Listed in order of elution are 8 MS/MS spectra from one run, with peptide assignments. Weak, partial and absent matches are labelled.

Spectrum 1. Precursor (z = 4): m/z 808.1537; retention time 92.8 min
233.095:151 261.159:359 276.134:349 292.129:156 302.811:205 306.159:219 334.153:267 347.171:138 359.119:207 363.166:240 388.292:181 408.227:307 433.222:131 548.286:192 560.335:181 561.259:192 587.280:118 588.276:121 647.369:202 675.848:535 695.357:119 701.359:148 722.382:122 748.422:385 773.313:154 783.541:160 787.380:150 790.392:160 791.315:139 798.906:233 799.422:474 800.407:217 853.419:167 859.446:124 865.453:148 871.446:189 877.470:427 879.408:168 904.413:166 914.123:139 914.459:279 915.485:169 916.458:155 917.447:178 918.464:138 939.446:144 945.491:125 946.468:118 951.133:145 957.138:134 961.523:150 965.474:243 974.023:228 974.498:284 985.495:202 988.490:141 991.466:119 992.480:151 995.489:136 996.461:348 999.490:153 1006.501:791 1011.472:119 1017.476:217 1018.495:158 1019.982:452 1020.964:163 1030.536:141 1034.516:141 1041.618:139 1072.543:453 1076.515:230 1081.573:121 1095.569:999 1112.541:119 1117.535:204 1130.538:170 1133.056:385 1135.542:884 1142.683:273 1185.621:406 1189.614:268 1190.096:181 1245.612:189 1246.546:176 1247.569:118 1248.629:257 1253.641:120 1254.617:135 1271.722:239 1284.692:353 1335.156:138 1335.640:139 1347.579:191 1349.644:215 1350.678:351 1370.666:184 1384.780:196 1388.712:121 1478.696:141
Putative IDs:
#1 [Acetyl]-ATFQAYQILIGKDMEETIEEETSGDLKK (0.30)
#2 something unlisted (0.70)
Assigned peaks: 347.171 [int. FQA], 363.166 [int. QAY], 388.292 [y_3], 560.335 [y_5], 561.259 [b_5], 647.369 [y_6], 748.422 [y_7], 859.446 [y_8-H2O], 877.470 [y_8], 914.123 [y_24^3+], 914.459 [y_24^3+ M+1], 965.474 [b_8], 988.490 [y_9-H2O], 991.466 [b_17^2+], 1006.501 [y_9], 1011.472 [y_18-NH3^2+], 1019.982 [y_18^2+], 1076.515 [y_19^2+], 1112.541 [b_19^2+], 1117.535 [y_10-H2O], 1133.056 [y_20^2+], 1135.542 [y_10], 1189.614 [y_21^2+], 1248.629 [y_11], 1253.641 [y_22^2+], 1335.156 [y_23^2+], 1335.640 [b_23^2+], 1370.666 [y_24^2+], 1478.696 [y_13]

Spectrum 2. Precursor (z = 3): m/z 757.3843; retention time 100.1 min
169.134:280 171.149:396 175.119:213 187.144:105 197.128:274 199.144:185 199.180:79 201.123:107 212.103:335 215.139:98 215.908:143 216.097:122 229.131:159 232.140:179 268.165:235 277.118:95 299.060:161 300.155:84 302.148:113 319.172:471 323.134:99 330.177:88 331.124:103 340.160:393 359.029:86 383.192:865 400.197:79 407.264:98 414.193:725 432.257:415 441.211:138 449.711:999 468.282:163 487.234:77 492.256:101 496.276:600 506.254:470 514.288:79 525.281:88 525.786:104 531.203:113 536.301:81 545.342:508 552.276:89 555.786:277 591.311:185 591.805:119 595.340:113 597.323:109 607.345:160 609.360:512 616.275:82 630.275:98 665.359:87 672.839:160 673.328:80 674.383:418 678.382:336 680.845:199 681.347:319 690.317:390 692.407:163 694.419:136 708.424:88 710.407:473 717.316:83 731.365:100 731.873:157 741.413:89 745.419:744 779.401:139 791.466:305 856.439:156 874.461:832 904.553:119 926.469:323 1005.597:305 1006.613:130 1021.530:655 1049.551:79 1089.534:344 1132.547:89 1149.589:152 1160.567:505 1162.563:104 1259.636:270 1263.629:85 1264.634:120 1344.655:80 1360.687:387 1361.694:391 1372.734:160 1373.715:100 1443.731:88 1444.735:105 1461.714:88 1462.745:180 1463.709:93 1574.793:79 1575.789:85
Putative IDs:
#1 [Acetyl]-RNDYVHALVAYFNIEFTR (0.55)
#2 something unlisted (0.45)
Assigned peaks: 175.119 [y_1], 400.197 [a_3], 414.193 [b_6^2+], 449.711 [b_7^2+], 506.254 [b_8^2+], 552.276 [y_4], 555.786 [b_9^2+], 591.311 [b_10^2+], 665.359 [y_5], 672.839 [b_11^2+], 690.317 [b_5], 779.401 [y_6], 926.469 [y_7], 1089.534 [y_8], 1160.567 [y_9], 1259.636 [y_10], 1344.655 [b_11], 1372.734 [y_11]

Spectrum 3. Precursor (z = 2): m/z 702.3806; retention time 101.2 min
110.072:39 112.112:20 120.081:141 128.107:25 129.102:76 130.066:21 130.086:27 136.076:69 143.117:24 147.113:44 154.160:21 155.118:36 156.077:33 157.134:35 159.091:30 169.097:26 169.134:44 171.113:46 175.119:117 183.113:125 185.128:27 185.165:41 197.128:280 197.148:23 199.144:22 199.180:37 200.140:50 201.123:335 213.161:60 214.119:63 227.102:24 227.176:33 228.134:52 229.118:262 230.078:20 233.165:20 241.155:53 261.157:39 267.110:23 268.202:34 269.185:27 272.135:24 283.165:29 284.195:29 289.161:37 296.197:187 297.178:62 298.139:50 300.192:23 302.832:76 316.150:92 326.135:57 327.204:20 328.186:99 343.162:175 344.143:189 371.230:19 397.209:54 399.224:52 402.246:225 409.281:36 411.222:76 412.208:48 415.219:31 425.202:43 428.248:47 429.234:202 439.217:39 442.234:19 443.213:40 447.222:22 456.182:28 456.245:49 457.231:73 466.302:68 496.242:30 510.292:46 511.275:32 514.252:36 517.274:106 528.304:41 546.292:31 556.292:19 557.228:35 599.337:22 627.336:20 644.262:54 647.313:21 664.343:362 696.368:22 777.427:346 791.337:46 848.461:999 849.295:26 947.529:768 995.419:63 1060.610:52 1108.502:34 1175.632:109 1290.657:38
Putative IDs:
#1 LDN[Deamidated]LVAIFDINR (0.99)
Precursor mass error: +0.7 ppm
Residues whose order the peaks leave open: none
Assigned peaks: 120.081 [imm(F)], 143.117 [int. VA-CO], 157.134 [int. AI-CO], 171.113 [int. VA], 175.119 [y_1], 185.128 [int. AI], 185.165 [int. LV-CO], 200.140 [int. IN-CO], 201.123 [a_2], 213.161 [int. LV], 228.134 [int. IN], 229.118 [b_2], 233.165 [int. IF-CO], 261.157 [int. IF], 272.135 [y_2-NH3], 284.195 [int. LVA], 289.161 [y_2], 316.150 [a_3], 326.135 [b_3-H2O], 328.186 [int. N[Deamidated]LV], 343.162 [int. DIN], 344.143 [b_3], 399.224 [int. N[Deamidated]LVA], 402.246 [y_3], 429.234 [a_4], 439.217 [b_4-H2O], 443.213 [int. DN[Deamidated]LV], 447.222 [int. AIFD], 457.231 [b_4], 517.274 [y_4], 528.304 [a_5], 556.292 [b_5], 599.337 [a_6], 627.336 [b_6], 647.313 [y_5-NH3], 664.343 [y_5], 777.427 [y_6], 848.461 [y_7], 947.529 [y_8], 1060.610 [y_9], 1175.632 [y_10], 1290.657 [y_11]

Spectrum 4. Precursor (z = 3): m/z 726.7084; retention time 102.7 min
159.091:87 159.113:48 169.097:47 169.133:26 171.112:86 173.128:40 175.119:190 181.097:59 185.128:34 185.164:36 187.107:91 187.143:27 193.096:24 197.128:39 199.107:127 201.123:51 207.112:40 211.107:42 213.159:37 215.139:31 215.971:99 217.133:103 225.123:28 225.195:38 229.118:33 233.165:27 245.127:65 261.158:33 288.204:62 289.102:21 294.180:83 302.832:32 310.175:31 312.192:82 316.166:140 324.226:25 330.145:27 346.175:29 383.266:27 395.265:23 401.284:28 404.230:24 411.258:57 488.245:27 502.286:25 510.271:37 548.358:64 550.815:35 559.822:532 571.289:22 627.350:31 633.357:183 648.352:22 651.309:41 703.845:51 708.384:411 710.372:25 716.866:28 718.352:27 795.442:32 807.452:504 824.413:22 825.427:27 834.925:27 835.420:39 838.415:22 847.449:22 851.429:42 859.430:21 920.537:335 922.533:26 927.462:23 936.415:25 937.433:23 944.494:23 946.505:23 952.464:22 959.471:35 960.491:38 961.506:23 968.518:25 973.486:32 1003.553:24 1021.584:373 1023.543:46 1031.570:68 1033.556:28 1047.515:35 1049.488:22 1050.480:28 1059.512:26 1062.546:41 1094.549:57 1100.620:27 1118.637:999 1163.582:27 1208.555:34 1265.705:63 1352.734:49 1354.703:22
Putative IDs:
#1 [Acetyl]-VSVVEPGNFIAATSLYSPER (0.40)
#2 something unlisted (0.60)
Assigned peaks: 175.119 [y_1], 201.123 [a_2], 211.107 [b_2-H2O], 229.118 [b_2], 310.175 [b_3-H2O], 488.245 [y_4], 651.309 [y_5], 710.372 [b_7], 824.413 [b_8], 851.429 [y_7], 952.464 [y_8], 1094.549 [y_10], 1354.703 [y_12]

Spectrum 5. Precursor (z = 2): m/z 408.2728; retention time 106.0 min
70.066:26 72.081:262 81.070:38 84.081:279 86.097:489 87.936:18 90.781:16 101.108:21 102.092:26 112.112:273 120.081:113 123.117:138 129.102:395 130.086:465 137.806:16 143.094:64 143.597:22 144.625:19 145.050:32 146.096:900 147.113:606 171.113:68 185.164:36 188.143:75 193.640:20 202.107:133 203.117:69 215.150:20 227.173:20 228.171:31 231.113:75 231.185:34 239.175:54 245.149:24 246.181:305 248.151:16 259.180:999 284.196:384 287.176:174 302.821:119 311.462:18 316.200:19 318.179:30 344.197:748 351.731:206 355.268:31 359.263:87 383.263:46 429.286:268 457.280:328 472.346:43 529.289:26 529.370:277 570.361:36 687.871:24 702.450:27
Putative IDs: no peptide assigned

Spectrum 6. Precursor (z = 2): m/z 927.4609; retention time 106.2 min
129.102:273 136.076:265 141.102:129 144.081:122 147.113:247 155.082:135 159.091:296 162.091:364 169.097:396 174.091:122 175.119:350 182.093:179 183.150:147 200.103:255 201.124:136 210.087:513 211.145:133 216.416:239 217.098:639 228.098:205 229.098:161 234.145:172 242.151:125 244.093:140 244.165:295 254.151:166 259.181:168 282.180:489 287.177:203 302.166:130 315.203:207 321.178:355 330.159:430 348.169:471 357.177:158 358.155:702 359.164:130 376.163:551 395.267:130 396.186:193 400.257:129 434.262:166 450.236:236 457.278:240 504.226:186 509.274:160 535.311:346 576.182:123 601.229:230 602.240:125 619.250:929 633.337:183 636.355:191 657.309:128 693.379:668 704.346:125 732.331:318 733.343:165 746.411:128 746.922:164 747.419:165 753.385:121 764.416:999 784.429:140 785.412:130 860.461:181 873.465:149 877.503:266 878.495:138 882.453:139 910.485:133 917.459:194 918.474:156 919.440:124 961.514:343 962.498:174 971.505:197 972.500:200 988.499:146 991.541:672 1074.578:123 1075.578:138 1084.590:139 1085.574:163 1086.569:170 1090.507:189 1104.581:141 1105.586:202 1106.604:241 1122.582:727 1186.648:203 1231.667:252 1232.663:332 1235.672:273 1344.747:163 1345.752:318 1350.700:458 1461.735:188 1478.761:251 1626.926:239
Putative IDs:
#1 [Acetyl]-FWQDLMNIAGTTLSSK (0.70)
#2 something unlisted (0.30)
Assigned peaks: 129.102 [y_1-H2O], 147.113 [y_1], 159.091 [imm(W)], 162.091 [a_1], 201.124 [int. LS], 234.145 [y_2], 242.151 [int. IAG], 244.093 [int. QD], 321.178 [y_3], 348.169 [a_2], 357.177 [int. QDL], 358.155 [b_2-H2O], 376.163 [b_2], 434.262 [y_4], 504.226 [b_3], 535.311 [y_5], 619.250 [b_4], 636.355 [y_6], 693.379 [y_7], 704.346 [a_5], 732.331 [b_5], 746.411 [y_8-H2O], 764.416 [y_8], 860.461 [y_9-NH3], 877.503 [y_9], 991.541 [y_10], 1090.507 [b_8], 1104.581 [y_11-H2O], 1122.582 [y_11], 1235.672 [y_12], 1350.700 [y_13], 1461.735 [y_14-NH3], 1478.761 [y_14]

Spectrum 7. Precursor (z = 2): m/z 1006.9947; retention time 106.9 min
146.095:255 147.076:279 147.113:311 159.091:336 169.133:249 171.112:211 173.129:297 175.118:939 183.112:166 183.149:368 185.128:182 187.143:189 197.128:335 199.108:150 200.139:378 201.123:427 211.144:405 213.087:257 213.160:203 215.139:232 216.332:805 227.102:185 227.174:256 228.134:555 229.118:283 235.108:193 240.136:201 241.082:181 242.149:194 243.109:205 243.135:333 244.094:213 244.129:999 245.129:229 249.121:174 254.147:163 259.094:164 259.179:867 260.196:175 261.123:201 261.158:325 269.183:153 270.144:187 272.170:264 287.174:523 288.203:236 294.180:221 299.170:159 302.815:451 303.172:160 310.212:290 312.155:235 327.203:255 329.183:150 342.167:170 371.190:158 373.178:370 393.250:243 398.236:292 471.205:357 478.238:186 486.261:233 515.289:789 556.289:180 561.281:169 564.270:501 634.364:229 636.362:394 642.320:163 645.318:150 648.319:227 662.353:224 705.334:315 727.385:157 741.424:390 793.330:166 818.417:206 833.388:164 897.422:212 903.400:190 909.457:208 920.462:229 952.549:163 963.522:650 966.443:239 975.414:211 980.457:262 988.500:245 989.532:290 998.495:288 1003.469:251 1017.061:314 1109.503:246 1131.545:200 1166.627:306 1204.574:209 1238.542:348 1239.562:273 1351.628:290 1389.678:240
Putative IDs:
#1 [Delta:H(2)C(2)]-LFLDFLEEFQGSDGEIK (0.85)
#2 something unlisted (0.15)
Precursor mass error: -1.5 ppm
Organism: Mus musculus
Residues whose order the peaks leave open: L1-F2, L3-D4, D13-E15
Assigned peaks: 147.113 [y_1], 259.179 [a_2], 260.196 [y_2], 287.174 [b_2], 515.289 [b_4], 561.281 [y_5], 648.319 [y_6], 662.353 [b_5], 705.334 [y_7], 833.388 [y_8], 980.457 [y_9], 998.495 [precursor-NH3^2+], 1109.503 [y_10], 1238.542 [y_11], 1351.628 [y_12]

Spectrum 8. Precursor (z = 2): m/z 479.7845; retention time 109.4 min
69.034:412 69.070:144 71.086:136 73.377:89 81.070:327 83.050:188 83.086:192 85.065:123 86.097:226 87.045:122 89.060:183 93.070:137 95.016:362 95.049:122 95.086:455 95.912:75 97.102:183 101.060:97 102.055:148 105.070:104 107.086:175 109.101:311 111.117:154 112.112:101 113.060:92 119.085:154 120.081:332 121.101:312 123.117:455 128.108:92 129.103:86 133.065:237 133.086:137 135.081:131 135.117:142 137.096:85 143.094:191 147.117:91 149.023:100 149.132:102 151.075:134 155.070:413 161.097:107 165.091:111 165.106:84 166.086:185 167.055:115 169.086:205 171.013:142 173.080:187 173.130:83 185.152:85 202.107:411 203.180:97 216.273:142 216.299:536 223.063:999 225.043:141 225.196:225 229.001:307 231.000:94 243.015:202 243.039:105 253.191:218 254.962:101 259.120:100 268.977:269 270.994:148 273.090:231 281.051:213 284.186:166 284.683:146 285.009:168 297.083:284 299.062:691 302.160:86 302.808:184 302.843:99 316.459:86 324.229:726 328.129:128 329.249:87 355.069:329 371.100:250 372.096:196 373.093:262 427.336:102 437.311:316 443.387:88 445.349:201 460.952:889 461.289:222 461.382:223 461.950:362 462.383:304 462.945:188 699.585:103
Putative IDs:
#1 [Delta:H(2)C(2)]-ILALLENF (0.35)
#2 something unlisted (0.65)
Assigned peaks: 86.097 [imm(L/I)], 102.055 [imm(E)], 112.112 [a_1], 120.081 [imm(F)], 166.086 [y_1], 225.196 [a_2], 253.191 [b_2], 324.229 [b_3], 437.311 [b_4]

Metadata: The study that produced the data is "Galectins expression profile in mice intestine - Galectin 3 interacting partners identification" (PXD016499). The sample was prepared from Mus musculus. The study asks whether glycolipid- and galectin-driven (GL-Lect) endocytosis operates in mouse intestinal enterocytes. Galectins in jejunum enterocyte lysates were enriched with lactose beads and identified by MS. His-tagged galectin-3 bound to jejunum (versus PBS alone) was pulled down with Ni-NTA to identify its binding partners. Sample conditions: strain: C57BL/6; material: jejunum enterocytes. Protease for the digest: trypsin. Fragmentation method: HCD.